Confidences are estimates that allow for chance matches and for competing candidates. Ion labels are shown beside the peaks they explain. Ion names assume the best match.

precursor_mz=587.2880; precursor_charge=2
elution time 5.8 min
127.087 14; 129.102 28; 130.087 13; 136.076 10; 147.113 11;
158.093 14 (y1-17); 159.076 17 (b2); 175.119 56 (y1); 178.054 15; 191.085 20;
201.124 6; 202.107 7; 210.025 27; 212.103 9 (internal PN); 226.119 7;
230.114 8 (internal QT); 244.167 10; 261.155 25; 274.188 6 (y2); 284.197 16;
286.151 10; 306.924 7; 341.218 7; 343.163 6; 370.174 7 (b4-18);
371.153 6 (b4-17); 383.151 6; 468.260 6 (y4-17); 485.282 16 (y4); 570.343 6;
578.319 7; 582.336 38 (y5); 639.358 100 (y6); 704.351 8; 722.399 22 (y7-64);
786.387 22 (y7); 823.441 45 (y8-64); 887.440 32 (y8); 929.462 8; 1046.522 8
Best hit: SAQTM[Oxidation]GPPNVR
Assignment confidence: 99%
Calculated mass: 1172.5608 Da; Error: +0.5 ppm; Cleavages seen: 8 of 10; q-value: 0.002; Protein: Uncharacterized protein (MELA_02082, A0A564ZLG0); Residues: 480-490; Taxon: Candidatus Methylomirabilis; Neutral mass: 1172.561 Da; Cleavage: one end was not made by the enzyme; Stretches of unproven order: S1-A2, P8-N9

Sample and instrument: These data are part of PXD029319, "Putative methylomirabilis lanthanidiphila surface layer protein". Species: Candidatus Methylomirabilis lanthanidiphila. Sample conditions: material: enriched S-layer patches from bioreactor enrichment culture; medium: nitrite mineral medium with methane; extract: S-layer enrichment (SDS boiling, ultracentrifugation). Enzymatic digestion was performed using trypsin. For these measurements the instrument was Q Exactive.